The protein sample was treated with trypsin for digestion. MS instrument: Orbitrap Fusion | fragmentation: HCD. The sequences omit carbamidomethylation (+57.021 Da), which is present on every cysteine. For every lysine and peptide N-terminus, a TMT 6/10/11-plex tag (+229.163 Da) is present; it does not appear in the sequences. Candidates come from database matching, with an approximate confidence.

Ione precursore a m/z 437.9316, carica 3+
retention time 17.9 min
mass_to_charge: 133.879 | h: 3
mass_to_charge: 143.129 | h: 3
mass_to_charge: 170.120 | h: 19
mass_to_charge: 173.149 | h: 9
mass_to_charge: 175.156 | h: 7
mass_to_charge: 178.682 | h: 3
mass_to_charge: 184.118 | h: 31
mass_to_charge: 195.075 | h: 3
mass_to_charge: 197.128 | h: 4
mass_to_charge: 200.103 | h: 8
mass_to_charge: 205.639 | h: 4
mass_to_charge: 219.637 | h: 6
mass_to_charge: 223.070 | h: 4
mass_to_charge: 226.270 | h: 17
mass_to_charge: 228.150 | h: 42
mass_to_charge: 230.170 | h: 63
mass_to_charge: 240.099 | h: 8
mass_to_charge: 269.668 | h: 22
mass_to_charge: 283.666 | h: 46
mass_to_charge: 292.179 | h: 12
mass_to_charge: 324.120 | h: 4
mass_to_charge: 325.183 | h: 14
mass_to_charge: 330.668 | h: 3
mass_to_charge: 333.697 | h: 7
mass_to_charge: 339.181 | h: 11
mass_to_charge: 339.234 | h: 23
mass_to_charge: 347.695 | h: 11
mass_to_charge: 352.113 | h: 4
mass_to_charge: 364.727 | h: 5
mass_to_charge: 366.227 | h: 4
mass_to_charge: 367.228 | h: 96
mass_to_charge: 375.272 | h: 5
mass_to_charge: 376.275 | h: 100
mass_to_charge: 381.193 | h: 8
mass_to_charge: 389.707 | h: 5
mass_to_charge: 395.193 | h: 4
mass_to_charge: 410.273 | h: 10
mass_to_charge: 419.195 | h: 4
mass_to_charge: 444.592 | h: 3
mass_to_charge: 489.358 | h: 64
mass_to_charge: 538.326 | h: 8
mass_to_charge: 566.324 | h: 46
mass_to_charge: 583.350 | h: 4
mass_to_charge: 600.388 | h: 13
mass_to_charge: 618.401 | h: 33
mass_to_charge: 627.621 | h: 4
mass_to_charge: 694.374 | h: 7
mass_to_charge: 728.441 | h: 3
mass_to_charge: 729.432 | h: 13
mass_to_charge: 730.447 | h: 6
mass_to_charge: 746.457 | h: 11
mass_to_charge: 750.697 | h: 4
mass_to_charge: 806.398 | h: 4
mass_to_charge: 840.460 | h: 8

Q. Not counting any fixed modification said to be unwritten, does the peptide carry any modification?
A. Modifications to report: none.

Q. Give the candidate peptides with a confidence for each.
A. HAQQELK (very strong)

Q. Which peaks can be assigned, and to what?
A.
184.12 b1^2
200.10 AQ internal
219.64 b2^2
230.17 tag ion
283.67 b3^2
292.18 y5^3
339.18 b4-17^2
339.23 a1
347.70 b4^2
364.73 y4-18^2
367.23 b1
376.28 y1
410.27 a2
489.36 y2
538.33 a3
566.32 b3
600.39 y3-18
618.40 y3
729.43 y4-17
746.46 y4
806.40 b5-17